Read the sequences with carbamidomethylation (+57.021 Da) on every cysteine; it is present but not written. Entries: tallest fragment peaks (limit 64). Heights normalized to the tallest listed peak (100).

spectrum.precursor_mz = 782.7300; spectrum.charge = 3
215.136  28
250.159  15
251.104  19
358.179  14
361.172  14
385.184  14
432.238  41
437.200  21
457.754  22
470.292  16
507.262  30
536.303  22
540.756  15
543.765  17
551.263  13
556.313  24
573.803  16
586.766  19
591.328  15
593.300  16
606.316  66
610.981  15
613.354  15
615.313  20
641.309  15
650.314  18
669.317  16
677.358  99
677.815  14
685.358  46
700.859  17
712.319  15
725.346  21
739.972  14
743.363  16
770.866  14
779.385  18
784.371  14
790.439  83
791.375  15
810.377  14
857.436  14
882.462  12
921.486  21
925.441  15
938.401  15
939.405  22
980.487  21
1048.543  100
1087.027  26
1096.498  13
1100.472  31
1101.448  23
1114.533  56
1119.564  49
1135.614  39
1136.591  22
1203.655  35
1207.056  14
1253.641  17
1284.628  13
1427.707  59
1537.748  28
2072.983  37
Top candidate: KQADLEK[Carbamyl]EELAEELASSLSGR [0.40]; else none of these [0.60]
Precursor neutral mass: 2345.168 Da
Ion assignments:
215.136  28 (?)
250.159  15 (?)
251.104  19 (?)
358.179  14 (?)
361.172  14 (?)
385.184  14 (?)
432.238  41 (?)
437.200  21 (?)
457.754  22 (?)
470.292  16 (?)
507.262  30 (?)
536.303  22 (?)
540.756  15 (?)
543.765  17 (?)
551.263  13 (?)
556.313  24 (b5)
573.803  16 (?)
586.766  19 (?)
591.328  15 (?)
593.300  16 (?)
606.316  66 (y6)
610.981  15 (?)
613.354  15 (?)
615.313  20 (?)
641.309  15 (b11-NH3++)
650.314  18 (?)
669.317  16 (?)
677.358  99 (y7)
677.815  14 (?)
685.358  46 (b6)
700.859  17 (?)
712.319  15 (?)
725.346  21 (?)
739.972  14 (?)
743.363  16 (?)
770.866  14 (?)
779.385  18 (?)
784.371  14 (?)
790.439  83 (y8)
791.375  15 (?)
810.377  14 (?)
857.436  14 (?)
882.462  12 (?)
921.486  21 (?)
925.441  15 (?)
938.401  15 (?)
939.405  22 (?)
980.487  21 (?)
1048.543  100 (y10)
1087.027  26 (?)
1096.498  13 (?)
1100.472  31 (?)
1101.448  23 (?)
1114.533  56 (b9)
1119.564  49 (y11)
1135.614  39 (?)
1136.591  22 (?)
1203.655  35 (?)
1207.056  14 (?)
1253.641  17 (?)
1284.628  13 (?)
1427.707  59 (b12)
1537.748  28 (?)
2072.983  37 (y19-NH3)

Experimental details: Source organism: Mus musculus. The sample was digested using trypsin. Mass spectrometer: timsTOF Pro. Fragment peaks have been charge-reduced to 1+ wherever their charge could be determined.